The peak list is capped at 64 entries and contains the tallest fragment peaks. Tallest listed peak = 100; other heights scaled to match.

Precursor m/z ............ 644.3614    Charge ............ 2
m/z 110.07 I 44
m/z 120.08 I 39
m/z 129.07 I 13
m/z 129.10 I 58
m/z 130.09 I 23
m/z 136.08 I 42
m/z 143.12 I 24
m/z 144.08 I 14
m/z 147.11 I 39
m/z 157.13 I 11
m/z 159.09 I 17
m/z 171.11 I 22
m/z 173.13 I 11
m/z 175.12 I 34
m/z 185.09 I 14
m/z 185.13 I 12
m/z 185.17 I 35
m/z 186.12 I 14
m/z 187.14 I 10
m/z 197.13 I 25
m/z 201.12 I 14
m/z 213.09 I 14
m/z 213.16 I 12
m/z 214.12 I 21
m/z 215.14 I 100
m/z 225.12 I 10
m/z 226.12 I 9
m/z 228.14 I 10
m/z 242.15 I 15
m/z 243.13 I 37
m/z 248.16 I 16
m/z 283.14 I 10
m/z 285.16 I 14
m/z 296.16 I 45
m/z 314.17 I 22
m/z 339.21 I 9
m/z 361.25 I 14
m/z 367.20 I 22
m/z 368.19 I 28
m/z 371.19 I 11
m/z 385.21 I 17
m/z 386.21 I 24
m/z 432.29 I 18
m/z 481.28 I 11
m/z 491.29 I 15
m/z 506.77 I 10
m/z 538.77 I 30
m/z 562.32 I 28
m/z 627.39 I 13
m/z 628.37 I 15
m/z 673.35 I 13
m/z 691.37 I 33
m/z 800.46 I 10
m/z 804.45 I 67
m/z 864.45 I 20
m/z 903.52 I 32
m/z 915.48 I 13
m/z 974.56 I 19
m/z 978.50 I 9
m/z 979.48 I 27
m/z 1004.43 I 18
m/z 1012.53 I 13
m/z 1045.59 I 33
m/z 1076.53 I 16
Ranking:
1) EIAAVIEAGSVTK (prob. 55%)
2) EIAAVIEAGSLSK (prob. 40%)
Peak identities under the best match: 129.10 y1-H2O | 130.09 y1-NH3 | 147.11 y1 | 215.14 a2 | 225.12 b2-H2O | 242.15 int AAV | 243.13 b2 | 248.16 y2 | 296.16 b3-H2O | 314.17 b3 | 367.20 b4-H2O | 371.19 int IEAG | 385.21 b4 | 491.29 y5 | 562.32 y6 | 673.35 y7-H2O | 691.37 y7 | 804.45 y8 | 903.52 y9 | 974.56 y10 | 1045.59 y11

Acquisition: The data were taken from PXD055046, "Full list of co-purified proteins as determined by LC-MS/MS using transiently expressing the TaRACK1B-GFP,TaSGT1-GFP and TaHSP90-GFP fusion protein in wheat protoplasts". Organism(s): Triticum aestivum. Conditions of this sample: material: protoplasts; genotype: transient expression of TaSGT1-GFP; treatment: bait TaSGT1-GFP; time: 16 h after transfection; extract: immunoprecipitation eluate. Proteins were proteolysed with trypsin. Which fragmentation method? HCD.